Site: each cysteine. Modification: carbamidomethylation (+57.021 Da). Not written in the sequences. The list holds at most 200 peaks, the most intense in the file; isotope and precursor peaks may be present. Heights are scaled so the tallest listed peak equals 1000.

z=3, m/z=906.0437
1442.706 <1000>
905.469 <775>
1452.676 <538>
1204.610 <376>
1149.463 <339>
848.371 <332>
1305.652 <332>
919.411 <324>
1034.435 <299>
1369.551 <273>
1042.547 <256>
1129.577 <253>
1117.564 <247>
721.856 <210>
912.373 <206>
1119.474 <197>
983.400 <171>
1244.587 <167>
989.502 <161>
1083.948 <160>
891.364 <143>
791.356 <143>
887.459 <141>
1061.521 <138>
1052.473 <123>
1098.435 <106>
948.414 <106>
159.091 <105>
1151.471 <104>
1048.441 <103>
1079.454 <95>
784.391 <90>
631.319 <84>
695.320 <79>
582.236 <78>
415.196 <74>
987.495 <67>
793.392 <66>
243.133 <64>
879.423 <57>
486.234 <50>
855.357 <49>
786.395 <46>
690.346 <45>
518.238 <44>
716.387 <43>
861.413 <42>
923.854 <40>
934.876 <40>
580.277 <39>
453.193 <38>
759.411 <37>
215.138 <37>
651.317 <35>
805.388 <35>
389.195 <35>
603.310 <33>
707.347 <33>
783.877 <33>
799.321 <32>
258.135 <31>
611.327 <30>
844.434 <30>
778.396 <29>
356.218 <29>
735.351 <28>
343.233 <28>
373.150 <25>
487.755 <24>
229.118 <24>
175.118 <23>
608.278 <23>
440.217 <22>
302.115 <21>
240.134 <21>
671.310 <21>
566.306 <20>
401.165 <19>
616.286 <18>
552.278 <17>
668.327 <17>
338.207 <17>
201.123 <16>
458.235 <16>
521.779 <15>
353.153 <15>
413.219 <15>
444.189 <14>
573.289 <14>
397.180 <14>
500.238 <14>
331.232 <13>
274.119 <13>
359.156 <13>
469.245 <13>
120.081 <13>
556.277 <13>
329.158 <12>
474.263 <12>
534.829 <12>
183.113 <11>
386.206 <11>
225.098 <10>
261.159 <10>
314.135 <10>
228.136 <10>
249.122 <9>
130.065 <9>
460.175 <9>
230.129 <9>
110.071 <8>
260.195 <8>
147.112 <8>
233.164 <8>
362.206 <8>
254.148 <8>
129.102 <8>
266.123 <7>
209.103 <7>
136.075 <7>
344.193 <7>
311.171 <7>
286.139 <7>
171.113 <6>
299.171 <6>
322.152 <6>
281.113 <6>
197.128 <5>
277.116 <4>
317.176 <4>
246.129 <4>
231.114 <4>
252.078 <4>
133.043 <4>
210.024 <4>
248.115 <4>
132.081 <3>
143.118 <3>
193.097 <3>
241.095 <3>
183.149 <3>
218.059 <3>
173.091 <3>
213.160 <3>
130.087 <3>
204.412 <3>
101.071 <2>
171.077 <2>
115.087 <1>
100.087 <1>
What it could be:
1. LDWAANLSHQM[Oxidation]GYDDAGCIEM[Oxidation]MR [tentative, 45%]
2. LDWAANLSHQM[Oxidation]GYDDAGCIEMM[Oxidation]R [tentative, 45%]
The site of the modification is ambiguous.
Fragment matches (best match):
imm(Q)	101.07
imm(H)	110.07
imm(C(cam))	133.04
imm(Y)	136.08
imm(W)	159.09
y1	175.12
a2	201.12
b2	229.12
y3-CH4SO	389.20
b3	415.20
y3	453.19
b4	486.23
y4-CH4SO	518.24
y4	582.24
y5-CH4SO	631.32
b6	671.31
y5	695.32
b7	784.39
y6-CH4SO	791.36
y7-CH4SO	848.37
y6	855.36
y7	912.37
y8-CH4SO	919.41
y8	983.40
y9-CH4SO	1034.44
y9	1098.44
y20-CH4SO++	1119.47
y10-CH4SO	1149.46
y20++	1151.47
y12-CH4SO	1369.55

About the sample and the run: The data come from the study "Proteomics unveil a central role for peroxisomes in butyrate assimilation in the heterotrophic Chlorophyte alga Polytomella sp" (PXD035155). The origin of the sample is Polytomella sp. SAG 198.80. Conditions of this sample: strain: SAG 198.80; material: cells; medium: HBP medium with butyrate (1 gC/L); time: exponential growth phase. Digestion: trypsin. MS/MS acquired on Q Exactive HF.